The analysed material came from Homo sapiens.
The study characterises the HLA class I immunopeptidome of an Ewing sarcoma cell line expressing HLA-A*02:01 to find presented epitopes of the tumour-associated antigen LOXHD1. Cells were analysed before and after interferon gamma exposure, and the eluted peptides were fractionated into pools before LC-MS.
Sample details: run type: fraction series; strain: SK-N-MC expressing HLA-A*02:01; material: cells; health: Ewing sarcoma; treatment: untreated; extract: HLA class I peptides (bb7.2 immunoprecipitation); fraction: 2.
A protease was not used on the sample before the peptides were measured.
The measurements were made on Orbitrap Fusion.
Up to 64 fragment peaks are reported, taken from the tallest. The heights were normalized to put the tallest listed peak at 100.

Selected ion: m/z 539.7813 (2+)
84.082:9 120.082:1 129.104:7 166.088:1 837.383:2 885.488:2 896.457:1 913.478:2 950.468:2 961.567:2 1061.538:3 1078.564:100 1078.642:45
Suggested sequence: KLDEKNNAF
Probability: 90%
Other possibilities: none
Elemental formula: C47H75N13O16; Calculated monoisotopic mass: 1077.5455 Da; Backbone bonds with an ion: 3 of 8; Stretches of unproven order: D3-A8
Peak labels: 166.088 -> y1 +F; 837.383 -> y7; 950.468 -> y8 +L; 913.478 -> b8; 896.457 -> b8-NH3; 84.082 -> Imm-K-NH3; 120.082 -> Imm-F